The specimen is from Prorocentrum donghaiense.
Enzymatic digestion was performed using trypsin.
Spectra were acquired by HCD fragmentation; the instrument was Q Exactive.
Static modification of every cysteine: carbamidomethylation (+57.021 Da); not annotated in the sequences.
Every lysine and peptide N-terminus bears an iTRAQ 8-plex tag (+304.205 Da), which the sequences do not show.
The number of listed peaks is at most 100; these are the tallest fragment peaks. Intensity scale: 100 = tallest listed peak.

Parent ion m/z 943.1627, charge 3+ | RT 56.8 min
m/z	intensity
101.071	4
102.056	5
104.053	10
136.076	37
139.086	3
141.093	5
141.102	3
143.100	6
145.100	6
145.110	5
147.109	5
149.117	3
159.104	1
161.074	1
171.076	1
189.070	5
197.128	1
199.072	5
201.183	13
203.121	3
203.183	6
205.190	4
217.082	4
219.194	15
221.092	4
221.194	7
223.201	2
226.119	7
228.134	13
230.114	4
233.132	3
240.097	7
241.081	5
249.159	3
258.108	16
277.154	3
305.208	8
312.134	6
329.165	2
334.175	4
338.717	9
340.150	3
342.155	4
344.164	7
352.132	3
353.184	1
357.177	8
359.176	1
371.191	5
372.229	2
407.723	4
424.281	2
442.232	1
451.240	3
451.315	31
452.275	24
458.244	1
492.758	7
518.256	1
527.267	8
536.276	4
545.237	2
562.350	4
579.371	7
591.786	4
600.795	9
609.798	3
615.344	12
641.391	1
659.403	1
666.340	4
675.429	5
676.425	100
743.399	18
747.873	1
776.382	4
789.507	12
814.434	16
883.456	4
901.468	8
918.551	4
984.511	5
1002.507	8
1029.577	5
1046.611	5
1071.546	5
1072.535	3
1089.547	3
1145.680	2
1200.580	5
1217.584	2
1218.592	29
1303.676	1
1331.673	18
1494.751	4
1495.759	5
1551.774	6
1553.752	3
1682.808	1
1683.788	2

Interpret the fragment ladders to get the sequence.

The precursor at m/z 943.1627 with charge 3+ has a neutral mass of 2826.466 Da.

Starting from water plus a proton (19.018), the y series reads from the C-terminus:
y1 451.315: +432.297 = K(+304.21)
y2 579.371: +128.056 = Q
y3 676.425: +97.054 = P
y4 789.507: +113.082 = L/I
y5 918.551: +129.044 = E
y6 1046.611: +128.060 = Q
y7 1145.680: +99.069 = V
From the last y ion to the whole peptide (MH+): 1681.79 = an unread stretch

Starting from a proton (1.007), the b series reads from the N-terminus:
b1 452.275: +451.268 = F with the terminal +304.21
b2 615.344: +163.069 = Y
b3 743.399: +128.055 = Q
b4 814.434: +71.035 = A
b5 901.468: +87.034 = S
b6 1002.507: +101.039 = T
b7 1089.547: +87.040 = S
b8 1218.592: +129.045 = E
b9 1331.673: +113.081 = L/I
b10 1494.751: +163.078 = Y
b11 1551.774: +57.023 = G
b12 1682.808: +131.034 = M

The peptide matched here is FYQASTSELYGMVQEIPQK; its mass is calculated as 2826.472 Da. These steps cannot tell L from I.

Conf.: confident, 99%
Identified fragments: 101.071 [imm Q]; 102.056 [imm E]; 104.053 [imm M]; 136.076 [imm Y]; 161.074 [internal GM-CO]; 189.070 [internal GM]; 199.072 [internal SE-H2O]; 217.082 [internal SE]; 221.092 [internal YG]; 226.119 [internal PQ]; 228.134 [internal VQ]; 230.114 [internal QE-CO]; 240.097 [internal QE-H2O]; 249.159 [internal LY-CO]; 258.108 [internal QE]; 277.154 [internal LY]; 334.175 [internal LYG]; 338.717 [y3++]; 352.132 [internal YGM]; 357.177 [internal VQE]; 371.191 [internal QEI]; 424.281 [a1]; 451.315 [y1]; 452.275 [b1]; 562.350 [y2-NH3]; 579.371 [y2]; 615.344 [b2]; 659.403 [y3-NH3]; 676.425 [y3]; 743.399 [b3]; 789.507 [y4]; 814.434 [b4]; 883.456 [b5-H2O]; 901.468 [b5]; 918.551 [y5]; 984.511 [b6-H2O]; 1002.507 [b6]; 1029.577 [y6-NH3]; 1046.611 [y6]; 1071.546 [b7-H2O]; 1072.535 [b7-NH3]; 1089.547 [b7]; 1145.680 [y7]; 1200.580 [b8-H2O]; 1218.592 [b8]; 1303.676 [a9]; 1331.673 [b9]; 1494.751 [b10]; 1495.759 [b10 iso1]; 1551.774 [b11]; 1682.808 [b12]